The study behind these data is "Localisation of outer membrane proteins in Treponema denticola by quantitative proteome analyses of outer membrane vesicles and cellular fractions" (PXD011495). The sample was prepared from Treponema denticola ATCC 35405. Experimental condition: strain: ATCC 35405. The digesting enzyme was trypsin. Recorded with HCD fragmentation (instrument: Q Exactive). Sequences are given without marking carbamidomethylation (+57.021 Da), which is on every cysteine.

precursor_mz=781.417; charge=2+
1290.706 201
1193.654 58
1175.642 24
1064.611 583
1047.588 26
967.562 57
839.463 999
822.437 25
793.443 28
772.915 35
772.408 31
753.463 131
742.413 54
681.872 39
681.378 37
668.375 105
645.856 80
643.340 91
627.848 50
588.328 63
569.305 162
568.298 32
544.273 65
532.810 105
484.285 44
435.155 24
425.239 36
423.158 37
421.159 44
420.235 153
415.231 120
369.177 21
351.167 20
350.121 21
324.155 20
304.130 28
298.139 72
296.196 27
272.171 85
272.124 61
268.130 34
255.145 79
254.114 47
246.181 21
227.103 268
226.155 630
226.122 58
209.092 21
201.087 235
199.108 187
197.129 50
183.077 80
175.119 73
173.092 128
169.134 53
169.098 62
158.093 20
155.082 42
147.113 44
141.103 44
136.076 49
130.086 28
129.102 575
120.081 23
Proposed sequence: EAAPEPKPVVEE[Methyl]PR
Probability correct: 0.85
Modified residues: methylation on E12
Elemental formula: C69H112N18O23
Bonds covered: 12 of 13
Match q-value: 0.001
Peaks accounted for: 141.10 int(AP-28); 158.09 y1-17; 169.10 int(AP); 169.13 int(PV-28); 173.09 a2; 175.12 y1; 183.08 b2-18; 197.13 int(PV); 199.11 int(PE-28); 201.09 b2; 209.09 int(PE-18); 226.16 int(PK); 227.10 int(PE); 254.11 b3-18; 255.15 y2-17; 272.12 b3; 272.17 y2; 296.20 int(PVV); 298.14 int(APE); 324.16 int(PEP); 351.17 b4-18; 369.18 b4; 415.23 y3; 420.24 y7^2; 425.24 int(PVVE); 484.29 y8^2; 532.81 y9^2; 544.27 y4; 568.30 int(PVVEE[Methyl]); 588.33 y10-18^2; 643.34 y5; 645.86 y11^2; 681.38 y12^2; 742.41 y6; 772.41 prec-18^2; 772.92 prec-18^2 iso1; 822.44 y7-17; 839.46 y7; 967.56 y8; 1047.59 y9-17; 1064.61 y9; 1175.64 y10-18; 1193.65 y10; 1290.71 y11